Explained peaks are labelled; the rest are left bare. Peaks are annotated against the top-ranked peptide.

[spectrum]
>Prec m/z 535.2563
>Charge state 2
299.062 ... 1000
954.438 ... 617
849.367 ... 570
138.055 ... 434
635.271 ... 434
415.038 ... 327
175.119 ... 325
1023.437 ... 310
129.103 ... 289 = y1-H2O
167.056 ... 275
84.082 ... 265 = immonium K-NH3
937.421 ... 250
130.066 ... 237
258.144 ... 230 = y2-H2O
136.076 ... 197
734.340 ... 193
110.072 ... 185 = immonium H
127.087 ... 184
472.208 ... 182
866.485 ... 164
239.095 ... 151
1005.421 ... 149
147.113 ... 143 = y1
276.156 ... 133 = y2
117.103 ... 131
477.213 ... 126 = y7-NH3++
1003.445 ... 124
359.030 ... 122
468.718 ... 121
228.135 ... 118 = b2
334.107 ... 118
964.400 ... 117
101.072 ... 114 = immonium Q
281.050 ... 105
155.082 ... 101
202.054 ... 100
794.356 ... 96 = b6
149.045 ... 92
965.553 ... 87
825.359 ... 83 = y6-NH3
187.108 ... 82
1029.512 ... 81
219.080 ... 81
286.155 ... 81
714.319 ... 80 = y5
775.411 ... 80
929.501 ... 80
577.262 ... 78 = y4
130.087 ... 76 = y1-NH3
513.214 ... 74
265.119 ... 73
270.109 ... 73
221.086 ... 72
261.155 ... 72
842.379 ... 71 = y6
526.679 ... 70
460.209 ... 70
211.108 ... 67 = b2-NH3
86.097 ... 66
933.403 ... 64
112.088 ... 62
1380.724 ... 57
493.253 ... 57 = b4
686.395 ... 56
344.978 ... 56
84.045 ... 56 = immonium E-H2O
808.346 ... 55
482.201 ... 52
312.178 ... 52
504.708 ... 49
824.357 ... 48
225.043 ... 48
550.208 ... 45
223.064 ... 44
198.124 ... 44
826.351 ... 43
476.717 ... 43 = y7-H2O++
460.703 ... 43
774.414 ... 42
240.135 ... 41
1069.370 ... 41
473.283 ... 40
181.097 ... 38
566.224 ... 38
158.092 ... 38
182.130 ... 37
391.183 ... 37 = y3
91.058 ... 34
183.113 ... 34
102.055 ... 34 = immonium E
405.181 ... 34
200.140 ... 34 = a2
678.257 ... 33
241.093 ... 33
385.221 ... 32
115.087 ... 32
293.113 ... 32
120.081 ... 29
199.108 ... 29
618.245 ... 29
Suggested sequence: VQQHWDEK
Certainty: 0.90
Modifications: none; Molecular formula: C47H68N14O15; Calculated monoisotopic mass: 1068.4989 Da; Precursor mass error: -0.8 ppm; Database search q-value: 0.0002; Observed mass: 1068.498 Da

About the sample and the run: Organism(s): Enterobacter cloacae. Sample conditions: strain: ATCC 23355; material: cell lysate; extract: streptavidin enrichment of click-labelled proteins. The proteins underwent trypsin digestion. Mass spectrometer used: Q Exactive Plus. Fragment m/z values are singly charged equivalents where a charge could be assigned, and as recorded otherwise.